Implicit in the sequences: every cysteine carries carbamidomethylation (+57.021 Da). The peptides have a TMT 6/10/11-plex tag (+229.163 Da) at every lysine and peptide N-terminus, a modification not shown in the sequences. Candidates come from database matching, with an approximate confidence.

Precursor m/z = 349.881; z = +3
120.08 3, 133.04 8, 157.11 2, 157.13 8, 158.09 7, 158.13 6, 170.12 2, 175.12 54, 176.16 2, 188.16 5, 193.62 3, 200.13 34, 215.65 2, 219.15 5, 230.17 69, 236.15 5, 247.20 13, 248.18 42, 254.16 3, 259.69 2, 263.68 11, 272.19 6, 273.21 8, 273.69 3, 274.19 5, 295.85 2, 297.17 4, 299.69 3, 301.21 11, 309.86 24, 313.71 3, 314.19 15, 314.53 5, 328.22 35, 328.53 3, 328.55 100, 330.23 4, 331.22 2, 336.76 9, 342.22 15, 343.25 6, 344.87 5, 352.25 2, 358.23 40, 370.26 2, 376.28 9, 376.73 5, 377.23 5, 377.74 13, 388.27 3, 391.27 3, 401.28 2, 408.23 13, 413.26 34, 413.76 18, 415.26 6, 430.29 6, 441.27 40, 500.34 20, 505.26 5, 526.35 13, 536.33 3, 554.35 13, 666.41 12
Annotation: {"parent-64(3+)": 328.55, "intact tag": 230.17, "y1": 175.12, "b3-64": 441.27, "b2": 358.23, "y3-17": 413.26, "y2-17": 314.19, "y4-17": 526.35, "b4-64": 554.35, "b1": 301.21, "y4-17(2+)": 263.68, "a1": 273.21, "y1-17": 158.09, "y3": 430.29, "y4(2+)": 272.19, "b3": 505.26, "a2": 330.23, "y3(2+)": 215.65, "y2": 331.22, "y1-18": 157.11}
Putative IDs:
1. AGM[+15.9949]IVRR, probability 99%
Modifications: oxidation on M3
Monoisotopic mass: 1046.6222 Da
Bonds covered: 6 of 6
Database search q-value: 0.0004
Source protein: 3'(2'),5'-bisphosphate nucleotidase 1 (BPNT1, O95861)
Residues: 22-28
Taxon: Homo sapiens
Observed mass: 1046.621 Da
Residues whose order the peaks leave open: none

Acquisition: This sample is of Homo sapiens origin. The sample: material: lung tissue; clinical group: never-smoker lung adenocarcinoma without EGFR or ALK alteration; extract: tryptic peptides, high-pH reversed-phase fraction, global proteome; fraction: 20. Enzymatic digestion was performed using trypsin. Precursors were fragmented using HCD; instrument: Q Exactive.